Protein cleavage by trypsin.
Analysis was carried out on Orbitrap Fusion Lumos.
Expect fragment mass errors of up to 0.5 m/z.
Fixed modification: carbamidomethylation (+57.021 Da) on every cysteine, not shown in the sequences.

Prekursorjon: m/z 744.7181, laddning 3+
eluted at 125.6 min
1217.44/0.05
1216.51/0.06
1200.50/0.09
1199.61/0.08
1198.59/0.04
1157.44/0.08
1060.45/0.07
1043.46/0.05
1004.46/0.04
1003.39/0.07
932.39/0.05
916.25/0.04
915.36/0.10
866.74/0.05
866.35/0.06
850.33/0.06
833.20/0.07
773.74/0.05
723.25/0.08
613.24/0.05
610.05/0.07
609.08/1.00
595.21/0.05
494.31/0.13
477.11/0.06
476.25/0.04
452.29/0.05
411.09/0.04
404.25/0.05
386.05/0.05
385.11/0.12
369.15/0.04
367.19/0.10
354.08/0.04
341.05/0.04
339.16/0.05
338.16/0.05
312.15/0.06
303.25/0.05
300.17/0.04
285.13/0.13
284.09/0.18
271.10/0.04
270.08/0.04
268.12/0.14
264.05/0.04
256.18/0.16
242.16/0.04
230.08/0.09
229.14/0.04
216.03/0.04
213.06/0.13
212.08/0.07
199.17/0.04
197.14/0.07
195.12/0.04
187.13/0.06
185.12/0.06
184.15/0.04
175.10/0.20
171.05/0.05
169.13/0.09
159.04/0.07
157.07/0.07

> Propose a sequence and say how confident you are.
{"SSQTPWTLDPVAVGALDYRR": 0.99}

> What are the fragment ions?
[(609.08, "y11++ or y4"), (175.10, "y1 or b2"), (494.31, "y3"), (915.36, "y16++"), (723.25, "y13++"), (159.04, "immonium W"), (850.33, "y7"), (404.25, "b4"), (866.74, "y15++"), (303.25, "b3")]

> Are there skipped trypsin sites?
Uncut after R19; total 1.

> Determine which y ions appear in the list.
y3, y7, y13, y15 and y16.

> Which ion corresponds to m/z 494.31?
The ion y3 gives the peak at m/z 494.31; it corresponds to the last 3 residues (YRR), charge 1+.